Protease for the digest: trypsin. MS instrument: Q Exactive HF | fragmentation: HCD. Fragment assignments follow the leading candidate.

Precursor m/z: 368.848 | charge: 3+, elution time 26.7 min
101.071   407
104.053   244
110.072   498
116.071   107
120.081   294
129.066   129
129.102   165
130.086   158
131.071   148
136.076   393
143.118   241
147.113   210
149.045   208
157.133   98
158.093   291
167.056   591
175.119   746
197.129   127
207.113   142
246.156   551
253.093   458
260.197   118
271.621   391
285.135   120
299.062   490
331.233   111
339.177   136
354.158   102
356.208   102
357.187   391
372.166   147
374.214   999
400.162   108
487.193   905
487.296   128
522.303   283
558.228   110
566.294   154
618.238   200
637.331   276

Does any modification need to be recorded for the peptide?
None.

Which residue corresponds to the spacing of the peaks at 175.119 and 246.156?
Delta = 71.037; match: alanine (A) (residue mass 71.037).

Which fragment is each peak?
175.119 → y1
246.156 → y2
374.214 → y3
487.296 → y4
372.166 → b3
487.193 → b4
618.238 → b5
158.093 → y1-NH3
357.187 → y3-NH3
354.158 → b3-H2O
207.113 → a2
253.093 → HD internal
285.135 → FH internal
400.162 → FHD internal
101.071 → Q immonium
104.053 → M immonium
110.072 → H immonium
120.081 → F immonium

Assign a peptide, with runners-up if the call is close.
SFHDMIQAR 0.99

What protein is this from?
Uncharacterized protein (CHLRE_02g145850v5, A8J0X0), residues 309 to 317.

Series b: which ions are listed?
b3, b4 and b5.

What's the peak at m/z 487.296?
Ion y4 is the peak at m/z 487.296: the last 4 residues (IQAR), charge 1+.